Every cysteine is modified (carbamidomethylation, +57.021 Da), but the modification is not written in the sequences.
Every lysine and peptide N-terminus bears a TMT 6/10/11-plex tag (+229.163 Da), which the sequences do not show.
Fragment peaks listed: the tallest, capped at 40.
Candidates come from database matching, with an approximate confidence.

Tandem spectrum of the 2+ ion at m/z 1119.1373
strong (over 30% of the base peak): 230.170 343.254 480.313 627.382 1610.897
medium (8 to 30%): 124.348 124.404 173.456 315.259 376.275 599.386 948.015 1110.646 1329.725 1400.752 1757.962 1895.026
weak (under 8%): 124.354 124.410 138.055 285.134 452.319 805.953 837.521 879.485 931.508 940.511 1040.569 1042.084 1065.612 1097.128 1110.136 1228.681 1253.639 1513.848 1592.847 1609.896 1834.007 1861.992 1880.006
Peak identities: {"376.275": "y1", "1065.612": "y8", "1228.681": "y9", "1329.725": "y10", "1400.752": "y11", "1513.848": "y12", "1610.897": "y13", "805.953": "y13 2+", "1757.962": "y14", "879.485": "y14 2+", "1895.026": "y15", "948.015": "y15 2+", "343.254": "b1", "480.313": "b2", "627.382": "b3", "837.521": "b5", "1861.992": "b15", "931.508": "b15 2+", "315.259": "a1", "452.319": "a2", "599.386": "a3", "1834.007": "a15", "1110.136": "p-H2O 2+", "285.134": "internal-HF", "230.170": "whole tag", "1110.646": "p-H2O 2+ isotope"}
What it could be:
1. IHFPLATYAPVISAEK plus a sodium ion in place of a proton (+21.982 Da), site not determined (fairly high)
Precursor neutral mass: 2236.260 Da

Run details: The sample was sourced from Homo sapiens. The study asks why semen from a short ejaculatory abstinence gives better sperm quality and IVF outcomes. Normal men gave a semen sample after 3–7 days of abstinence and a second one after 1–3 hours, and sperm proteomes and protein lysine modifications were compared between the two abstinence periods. Recorded for this sample: material: sperm from semen; clinical group: normal. The digest was prepared with trypsin. Spectra were recorded on Orbitrap Fusion using HCD fragmentation.